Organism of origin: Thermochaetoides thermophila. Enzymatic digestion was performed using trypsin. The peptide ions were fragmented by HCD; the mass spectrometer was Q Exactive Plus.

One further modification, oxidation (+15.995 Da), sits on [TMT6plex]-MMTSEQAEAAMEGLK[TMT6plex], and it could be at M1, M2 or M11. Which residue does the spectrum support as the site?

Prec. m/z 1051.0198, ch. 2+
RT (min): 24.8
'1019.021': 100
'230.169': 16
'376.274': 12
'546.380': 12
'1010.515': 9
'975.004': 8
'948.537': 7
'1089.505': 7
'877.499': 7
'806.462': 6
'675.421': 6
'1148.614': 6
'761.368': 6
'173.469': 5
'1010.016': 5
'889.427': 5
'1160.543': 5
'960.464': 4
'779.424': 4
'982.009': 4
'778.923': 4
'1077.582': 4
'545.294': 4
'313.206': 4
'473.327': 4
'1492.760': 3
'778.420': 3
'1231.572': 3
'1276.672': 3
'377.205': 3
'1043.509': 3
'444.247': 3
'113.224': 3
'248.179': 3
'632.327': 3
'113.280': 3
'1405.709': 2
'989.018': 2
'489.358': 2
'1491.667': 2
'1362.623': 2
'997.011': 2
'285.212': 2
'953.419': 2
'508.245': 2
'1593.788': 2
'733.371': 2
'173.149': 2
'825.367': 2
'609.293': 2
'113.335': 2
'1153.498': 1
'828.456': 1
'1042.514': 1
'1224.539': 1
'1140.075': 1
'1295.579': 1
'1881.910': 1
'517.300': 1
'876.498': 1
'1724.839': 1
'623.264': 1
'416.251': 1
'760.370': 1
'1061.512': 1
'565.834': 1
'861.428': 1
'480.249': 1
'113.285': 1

The site that agrees with b1 at 377.205 and y14 at 1724.839 is M1 and not M2. A fit to y5 at 806.462, y6 at 877.499 and y7 at 948.537 is obtained with M1 and not with M11. The site of modification is M1; the peptide is [TMT6plex]-M[Oxidation]MTSEQAEAAMEGLK[TMT6plex].

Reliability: 99%
What each peak is:
  1019.02 parent-CH4SO++
  230.17 tag ion
  376.27 y1
  546.38 y3
  948.54 y7
  1089.51 b8-CH4SO
  877.50 y6
  806.46 y5
  675.42 y4
  1148.61 y9
  761.37 b5-CH4SO
  889.43 b6-CH4SO
  1160.54 b9-CH4SO
  960.46 b7-CH4SO
  1077.58 y8
  545.29 b3-CH4SO
  1492.76 y12
  1231.57 b10-CH4SO
  1276.67 y10
  377.21 b1
  444.25 b2-CH4SO
  632.33 b4-CH4SO
  1405.71 y11
  489.36 y2
  1491.67 b12-CH4SO
  1362.62 b11-CH4SO
  953.42 b6
  508.25 b2
  1593.79 y13
  825.37 b5
  609.29 b3
  1153.50 b8
  1042.51 parent-NH3++
  1224.54 b9
  1295.58 b10
  1724.84 y14
  480.25 a2